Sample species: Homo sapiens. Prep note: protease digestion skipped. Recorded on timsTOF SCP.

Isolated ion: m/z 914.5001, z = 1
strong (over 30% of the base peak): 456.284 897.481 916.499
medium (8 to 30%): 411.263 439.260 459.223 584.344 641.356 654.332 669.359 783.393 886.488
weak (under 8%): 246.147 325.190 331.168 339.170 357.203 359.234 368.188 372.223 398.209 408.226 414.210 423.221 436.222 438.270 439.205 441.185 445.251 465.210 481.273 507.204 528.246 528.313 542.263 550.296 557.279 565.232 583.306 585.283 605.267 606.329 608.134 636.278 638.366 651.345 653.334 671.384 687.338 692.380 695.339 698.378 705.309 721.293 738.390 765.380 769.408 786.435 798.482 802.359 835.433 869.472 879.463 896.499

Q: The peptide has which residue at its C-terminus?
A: L/I, that is, leucine or isoleucine.

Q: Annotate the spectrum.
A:
456.284	y4
897.481	p-NH3
459.223	b5
783.393	b8
584.344	y5
669.359	b7
439.260	y4-NH3
325.190	internal PLN
359.234	y3
651.345	b7-H2O
896.499	p-H2O
438.270	y4-H2O
638.366	y6-NH3
246.147	y2
331.168	b4

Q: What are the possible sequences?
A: TSAAQPLNL [0.90]; else DKQSPLNI [0.05]
More than one peptide fits the precursor and some of the fragments.

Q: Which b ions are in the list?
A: b4, b5, b7 and b8.

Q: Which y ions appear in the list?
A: y2, y3, y4 and y5.